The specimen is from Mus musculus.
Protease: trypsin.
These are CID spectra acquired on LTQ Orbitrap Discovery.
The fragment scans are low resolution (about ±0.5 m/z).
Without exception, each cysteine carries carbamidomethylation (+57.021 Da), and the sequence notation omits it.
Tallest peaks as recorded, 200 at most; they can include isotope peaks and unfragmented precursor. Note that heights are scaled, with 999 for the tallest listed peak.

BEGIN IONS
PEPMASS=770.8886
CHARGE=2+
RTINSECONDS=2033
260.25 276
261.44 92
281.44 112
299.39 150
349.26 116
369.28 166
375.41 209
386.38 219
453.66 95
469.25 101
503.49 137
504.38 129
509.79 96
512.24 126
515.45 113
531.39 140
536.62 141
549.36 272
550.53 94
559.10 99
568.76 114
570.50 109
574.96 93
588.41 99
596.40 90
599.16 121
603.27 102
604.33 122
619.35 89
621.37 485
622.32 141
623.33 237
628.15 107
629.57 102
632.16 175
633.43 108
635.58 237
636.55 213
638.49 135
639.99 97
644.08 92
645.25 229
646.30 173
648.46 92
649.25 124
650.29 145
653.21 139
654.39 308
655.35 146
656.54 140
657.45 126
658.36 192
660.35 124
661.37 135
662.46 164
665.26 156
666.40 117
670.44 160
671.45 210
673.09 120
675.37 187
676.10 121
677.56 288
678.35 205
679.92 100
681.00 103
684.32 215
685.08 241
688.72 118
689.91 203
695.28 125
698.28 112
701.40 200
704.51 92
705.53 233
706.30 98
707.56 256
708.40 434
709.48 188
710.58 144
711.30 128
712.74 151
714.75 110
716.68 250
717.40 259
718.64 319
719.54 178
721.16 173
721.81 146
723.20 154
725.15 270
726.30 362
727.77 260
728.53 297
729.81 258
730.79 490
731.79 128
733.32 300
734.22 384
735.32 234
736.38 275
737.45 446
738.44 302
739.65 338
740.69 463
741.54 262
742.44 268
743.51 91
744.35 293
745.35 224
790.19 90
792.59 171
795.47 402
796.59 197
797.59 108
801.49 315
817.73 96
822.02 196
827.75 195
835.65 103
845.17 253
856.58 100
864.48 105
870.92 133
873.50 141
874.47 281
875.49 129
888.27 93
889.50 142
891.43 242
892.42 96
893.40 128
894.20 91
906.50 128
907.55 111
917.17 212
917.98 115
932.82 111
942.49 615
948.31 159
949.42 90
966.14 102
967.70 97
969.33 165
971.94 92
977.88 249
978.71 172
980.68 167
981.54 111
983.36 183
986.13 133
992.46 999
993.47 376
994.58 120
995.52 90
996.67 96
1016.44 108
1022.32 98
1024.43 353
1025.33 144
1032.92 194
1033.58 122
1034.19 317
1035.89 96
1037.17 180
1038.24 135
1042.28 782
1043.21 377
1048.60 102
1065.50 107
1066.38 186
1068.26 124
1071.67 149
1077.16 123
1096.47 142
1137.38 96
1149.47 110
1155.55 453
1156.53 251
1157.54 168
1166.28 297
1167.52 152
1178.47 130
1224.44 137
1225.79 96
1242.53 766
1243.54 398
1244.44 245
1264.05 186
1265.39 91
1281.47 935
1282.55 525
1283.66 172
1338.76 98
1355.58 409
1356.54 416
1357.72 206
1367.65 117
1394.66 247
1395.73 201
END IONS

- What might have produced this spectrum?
  GKLSYTQQMEDLK (almost certain, 99%)

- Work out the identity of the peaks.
  y2	260.25
b5	549.36
b5 13C	550.53
b6	650.29
y7	891.43
y7 13C	892.42
b8	906.50
y8	992.46
y8 13C	993.47
b10-NH3	1149.47
y9	1155.55
y9 13C	1156.53
y10	1242.53
y10 13C	1243.54
b11	1281.47
b11 13C	1282.55
y11	1355.58
y11 13C	1356.54
b12	1394.66
b12 13C	1395.73

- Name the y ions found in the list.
  y2, y7, y8, y9, y10 and y11.

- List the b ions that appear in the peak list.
  b5, b6, b8, b11 and b12.

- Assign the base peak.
  Peak at m/z 992.46, assigned y8: the last 8 residues (TQQMEDLK), charge 1+.